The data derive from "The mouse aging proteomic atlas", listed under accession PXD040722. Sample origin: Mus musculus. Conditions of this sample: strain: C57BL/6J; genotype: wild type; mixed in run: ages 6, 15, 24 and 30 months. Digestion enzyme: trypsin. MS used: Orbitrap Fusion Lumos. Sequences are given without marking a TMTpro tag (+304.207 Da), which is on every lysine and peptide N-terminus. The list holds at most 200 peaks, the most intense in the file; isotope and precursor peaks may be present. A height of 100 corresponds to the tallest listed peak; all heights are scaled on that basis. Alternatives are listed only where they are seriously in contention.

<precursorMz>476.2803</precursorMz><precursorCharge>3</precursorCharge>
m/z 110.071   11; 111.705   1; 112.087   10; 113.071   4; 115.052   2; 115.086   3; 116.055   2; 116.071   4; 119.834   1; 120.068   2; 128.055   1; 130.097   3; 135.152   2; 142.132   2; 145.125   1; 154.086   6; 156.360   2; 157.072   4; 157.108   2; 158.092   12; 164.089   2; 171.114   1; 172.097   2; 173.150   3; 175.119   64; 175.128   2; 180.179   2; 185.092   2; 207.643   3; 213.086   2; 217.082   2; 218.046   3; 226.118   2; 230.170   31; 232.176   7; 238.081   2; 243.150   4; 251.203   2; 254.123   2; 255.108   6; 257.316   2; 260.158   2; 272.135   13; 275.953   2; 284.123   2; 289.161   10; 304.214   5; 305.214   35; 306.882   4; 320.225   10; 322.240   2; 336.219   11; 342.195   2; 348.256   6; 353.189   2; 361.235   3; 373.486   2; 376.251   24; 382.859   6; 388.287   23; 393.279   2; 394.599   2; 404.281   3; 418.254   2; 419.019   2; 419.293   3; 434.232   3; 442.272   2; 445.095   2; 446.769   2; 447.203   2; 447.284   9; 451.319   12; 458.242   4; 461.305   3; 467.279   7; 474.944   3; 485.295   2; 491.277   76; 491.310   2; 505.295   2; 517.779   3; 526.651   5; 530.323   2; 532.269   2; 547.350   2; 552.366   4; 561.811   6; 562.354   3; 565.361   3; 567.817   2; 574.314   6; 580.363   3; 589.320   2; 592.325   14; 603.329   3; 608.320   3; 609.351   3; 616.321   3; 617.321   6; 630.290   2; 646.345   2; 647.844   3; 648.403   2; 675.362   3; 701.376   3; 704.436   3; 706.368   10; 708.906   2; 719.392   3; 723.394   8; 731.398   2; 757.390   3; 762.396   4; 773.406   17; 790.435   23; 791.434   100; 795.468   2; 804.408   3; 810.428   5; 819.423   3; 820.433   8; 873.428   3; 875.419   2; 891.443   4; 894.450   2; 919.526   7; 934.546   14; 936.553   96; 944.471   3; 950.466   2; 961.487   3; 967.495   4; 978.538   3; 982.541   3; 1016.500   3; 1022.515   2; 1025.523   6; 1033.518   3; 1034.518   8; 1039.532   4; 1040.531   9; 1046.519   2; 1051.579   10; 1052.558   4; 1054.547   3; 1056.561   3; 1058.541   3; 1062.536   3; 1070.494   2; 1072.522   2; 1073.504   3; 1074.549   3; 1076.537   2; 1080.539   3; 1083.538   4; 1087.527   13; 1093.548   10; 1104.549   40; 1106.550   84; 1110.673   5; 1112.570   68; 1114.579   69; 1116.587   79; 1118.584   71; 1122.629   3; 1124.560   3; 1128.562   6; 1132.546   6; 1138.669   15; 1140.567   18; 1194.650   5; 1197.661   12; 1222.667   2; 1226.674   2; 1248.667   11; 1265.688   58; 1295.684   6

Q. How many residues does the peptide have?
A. The peptide is 7 residues long.

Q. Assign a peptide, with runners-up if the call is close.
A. ADTNKNR (firm, 99%)

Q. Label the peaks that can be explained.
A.
Imm-R-NH3	112.087
reporter ion	135.152
y1-H2O	157.108
y1-NH3	158.092
y1	175.119
y2-NH3	272.135
y2	289.161
cleaved tag	305.214
a1	348.256
y3++	361.235
b1	376.251
y4++	418.254
b2	491.277
y6-NH3++	517.779
b3-H2O	574.314
b3	592.325
internal TNK	648.403
y3-NH3	704.436
b4	706.368
y5-NH3	919.526
y5	936.553
y6	1051.579
a5	1110.673
b5	1138.669